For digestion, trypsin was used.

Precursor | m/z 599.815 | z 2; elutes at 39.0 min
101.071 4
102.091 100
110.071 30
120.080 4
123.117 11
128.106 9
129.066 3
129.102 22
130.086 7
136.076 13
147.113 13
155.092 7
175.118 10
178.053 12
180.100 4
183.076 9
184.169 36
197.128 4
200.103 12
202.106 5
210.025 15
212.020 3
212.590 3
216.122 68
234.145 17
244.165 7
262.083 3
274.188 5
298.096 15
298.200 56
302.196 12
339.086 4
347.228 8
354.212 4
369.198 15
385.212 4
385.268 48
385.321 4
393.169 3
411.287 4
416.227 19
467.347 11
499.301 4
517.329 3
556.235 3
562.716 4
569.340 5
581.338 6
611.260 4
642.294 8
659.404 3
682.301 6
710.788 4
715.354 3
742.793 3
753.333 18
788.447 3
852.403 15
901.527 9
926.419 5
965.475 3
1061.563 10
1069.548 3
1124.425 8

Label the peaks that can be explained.
imm(H): 110.071
y1-H2O+: 129.102
y1-NH3+: 130.086
y1+: 147.113
y2+: 234.145
b2+: 298.096
y3+: 347.228
internal LEAA: 385.212
b3-H2O+: 393.169
y5+: 517.329
b5+: 611.260
y7+: 659.404
b6+: 682.301
b7+: 753.333
y8+: 788.447
b8+: 852.403
y9+: 901.527
b9+: 965.475
y10+: 1061.563

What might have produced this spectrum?
1. HC(+57.02)LEAAAVLSK | 0.99

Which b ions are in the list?
b2, b5, b6, b7, b8 and b9.